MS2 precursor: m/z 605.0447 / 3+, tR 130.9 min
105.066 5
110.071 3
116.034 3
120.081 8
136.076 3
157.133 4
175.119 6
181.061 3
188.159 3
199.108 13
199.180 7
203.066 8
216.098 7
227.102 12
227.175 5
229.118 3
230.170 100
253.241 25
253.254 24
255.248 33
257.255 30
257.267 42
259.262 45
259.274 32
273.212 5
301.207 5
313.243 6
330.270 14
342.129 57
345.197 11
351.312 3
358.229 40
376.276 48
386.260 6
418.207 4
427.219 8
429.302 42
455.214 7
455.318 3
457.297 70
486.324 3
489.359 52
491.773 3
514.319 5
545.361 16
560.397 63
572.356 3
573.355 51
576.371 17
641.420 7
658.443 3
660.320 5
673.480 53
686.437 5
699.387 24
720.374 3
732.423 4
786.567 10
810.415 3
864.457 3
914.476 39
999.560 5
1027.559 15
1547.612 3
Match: SQK(+229.16)PEDLILALK(+229.16)
Match probability: 99%
Formula: C77[13C]8H147N17[15N]2O23 | Mass error: -0.2 ppm | Matched intensity: 48% | Source protein: Vitellogenin (MGAL_10B083961, A0A8B6F3S5) | Residues: 569-580 | Organism: Mytilus galloprovincialis | Precursor neutral mass: 1812.112 Da | Stretches of unproven order: S1-Q2, P4-D6
Annotated peaks: 230.170 tag ion; 560.397 y3; 342.129 PED internal; 673.480 y4; 489.359 y2; 573.355 b3; 376.276 y1; 914.476 b6; 699.387 K(+229.16)PED internal; 545.361 a3; 1027.559 b7; 786.567 y5; 455.214 PEDL internal; 216.098 b2; 999.560 a7

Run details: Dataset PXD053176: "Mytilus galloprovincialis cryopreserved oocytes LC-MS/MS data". This one is from Mytilus galloprovincialis. Sample details: material: oocytes; multiplexed conditions: seawater control, DMSO 1.5 M, ethylene glycol 1.5 M, each cryoprotectant with flash freezing or monitored slow freezing; fraction: 4. Protease used: trypsin. The mass spectrometer was LTQ Orbitrap Elite.